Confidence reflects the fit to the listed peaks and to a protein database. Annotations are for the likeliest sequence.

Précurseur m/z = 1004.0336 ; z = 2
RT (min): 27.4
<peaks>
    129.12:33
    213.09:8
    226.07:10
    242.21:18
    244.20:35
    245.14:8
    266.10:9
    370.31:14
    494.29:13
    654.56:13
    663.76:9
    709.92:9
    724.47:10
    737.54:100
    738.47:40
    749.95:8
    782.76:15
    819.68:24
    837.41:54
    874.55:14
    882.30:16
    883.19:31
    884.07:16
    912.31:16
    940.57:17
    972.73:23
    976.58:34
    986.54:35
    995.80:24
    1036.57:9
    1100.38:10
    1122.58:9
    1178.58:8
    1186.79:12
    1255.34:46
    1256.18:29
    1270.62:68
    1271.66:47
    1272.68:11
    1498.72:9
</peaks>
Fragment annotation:
244.20,y2
737.54,y7
819.68,y15^2
242.21,b2
370.31,b3
724.47,b6
1270.62,b11
129.12,y1-18
874.55,y16-18^2
995.80,prec-17^2
738.47,y7 iso1
1271.66,b11 iso1
Peptide: KLKPQENGMEDPPVSLPK 0.90
Molecular formula: C88H147N23O28S; Theoretical neutral mass: 2006.0507 Da; Precursor error: +1.0 ppm; Bonds covered: 5 of 17; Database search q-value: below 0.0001; From protein: Nucleolar protein 56 (Nop56, Q9D6Z1); Position in protein: 483-500; Species: Mus musculus; Residues whose order the peaks leave open: K1-L2, P4-E6, N7-D11, P12-L16, P17-K18

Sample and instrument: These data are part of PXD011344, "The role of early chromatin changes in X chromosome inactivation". organism=Mus musculus. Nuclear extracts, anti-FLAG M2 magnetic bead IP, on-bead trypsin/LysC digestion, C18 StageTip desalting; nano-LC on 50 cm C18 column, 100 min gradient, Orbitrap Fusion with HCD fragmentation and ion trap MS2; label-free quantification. Conditions of this sample: strain: TX1072 female embryonic stem cell line or derived clone; material: embryonic stem cell nuclear extract; extract: anti-FLAG immunoprecipitation, on-bead digest. The peptides come from proteins digested with trypsin. Recorded with HCD fragmentation (instrument: Orbitrap Fusion). Fragment tolerance: 0.5 m/z.